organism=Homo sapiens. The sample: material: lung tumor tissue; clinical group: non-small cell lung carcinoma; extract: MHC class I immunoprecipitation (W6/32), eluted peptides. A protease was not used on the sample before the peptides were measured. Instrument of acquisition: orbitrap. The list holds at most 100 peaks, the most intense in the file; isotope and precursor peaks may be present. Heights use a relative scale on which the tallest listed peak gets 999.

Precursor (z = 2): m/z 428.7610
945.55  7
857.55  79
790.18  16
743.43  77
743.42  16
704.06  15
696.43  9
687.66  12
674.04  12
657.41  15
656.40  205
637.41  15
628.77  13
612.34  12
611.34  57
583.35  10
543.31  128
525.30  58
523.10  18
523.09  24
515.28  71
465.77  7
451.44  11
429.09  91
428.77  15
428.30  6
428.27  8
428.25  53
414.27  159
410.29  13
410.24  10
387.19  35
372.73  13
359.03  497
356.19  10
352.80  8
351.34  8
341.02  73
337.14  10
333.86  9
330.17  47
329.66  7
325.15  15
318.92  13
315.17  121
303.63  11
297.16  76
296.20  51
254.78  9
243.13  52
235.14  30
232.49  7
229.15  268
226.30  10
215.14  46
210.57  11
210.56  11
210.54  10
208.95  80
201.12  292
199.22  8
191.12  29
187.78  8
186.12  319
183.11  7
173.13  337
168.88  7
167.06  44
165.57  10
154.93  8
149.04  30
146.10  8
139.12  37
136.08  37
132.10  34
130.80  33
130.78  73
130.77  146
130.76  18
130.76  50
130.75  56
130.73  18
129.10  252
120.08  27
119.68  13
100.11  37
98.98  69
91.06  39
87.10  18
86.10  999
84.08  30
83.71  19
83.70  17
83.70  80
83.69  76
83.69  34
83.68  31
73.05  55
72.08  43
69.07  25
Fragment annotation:
132.10 y1
229.15 y2
414.27 y4
543.31 y5
656.40 y6
743.43 y7
201.12 b2
525.30 y5-H2O
183.11 b2-H2O
296.20 b3-H2O
611.34 b6-NH3
173.13 a2
186.12 internal GK
215.14 internal LE-CO
243.13 internal LE
297.16 internal EGK-H2O
315.17 internal EGK
330.17 internal SLE
387.19 internal SLEG
428.25 internal LEGK
84.08 immonium K-NH3
86.10 immonium L/I
87.10 immonium L/I 13C
612.34 b6-NH3 13C
657.41 y6 13C
Plausible peptides: {"ISLEGKPL": 0.85, "LSLEGKPL": 0.15}
PTMs: none; Explained intensity: 56%; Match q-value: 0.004; Order taken from the database: G5-K6